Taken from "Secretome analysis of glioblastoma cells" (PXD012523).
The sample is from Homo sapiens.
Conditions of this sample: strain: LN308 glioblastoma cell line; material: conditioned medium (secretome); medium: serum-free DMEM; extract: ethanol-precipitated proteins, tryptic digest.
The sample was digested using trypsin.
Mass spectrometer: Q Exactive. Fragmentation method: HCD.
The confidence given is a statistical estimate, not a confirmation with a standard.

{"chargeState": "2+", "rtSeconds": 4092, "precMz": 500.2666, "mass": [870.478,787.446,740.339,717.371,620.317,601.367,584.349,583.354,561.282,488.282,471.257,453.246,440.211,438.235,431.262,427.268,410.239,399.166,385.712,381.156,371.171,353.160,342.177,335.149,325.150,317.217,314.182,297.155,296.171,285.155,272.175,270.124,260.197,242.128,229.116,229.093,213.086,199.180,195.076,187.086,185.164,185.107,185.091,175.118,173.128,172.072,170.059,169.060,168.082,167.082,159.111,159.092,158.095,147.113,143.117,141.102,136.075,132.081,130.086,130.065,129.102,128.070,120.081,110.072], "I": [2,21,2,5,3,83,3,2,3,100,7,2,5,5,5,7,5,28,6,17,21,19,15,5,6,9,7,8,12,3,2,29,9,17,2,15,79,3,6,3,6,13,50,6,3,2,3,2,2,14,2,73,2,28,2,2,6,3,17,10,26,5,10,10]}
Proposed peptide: [Delta:H(2)C(2)]-EGWIGNGIK (leaning, 75%) or none of these (doubtful, 25%)
Interpreted peaks:
488.282  y5
601.367  y6
213.086  b2
159.092  imm(W)
185.091  a2
147.113  y1
399.166  b3
129.102  y1-H2O
787.446  y7
371.171  a3
381.156  b3-H2O
130.086  y1-NH3
229.093  int GNG
342.177  int IGNG
317.217  y3
260.197  y2
471.257  y5-NH3
385.712  y7-NH3 2+
195.076  b2-H2O
128.070  a1
431.262  y4
285.155  int IGN
740.339  b7
172.072  int GN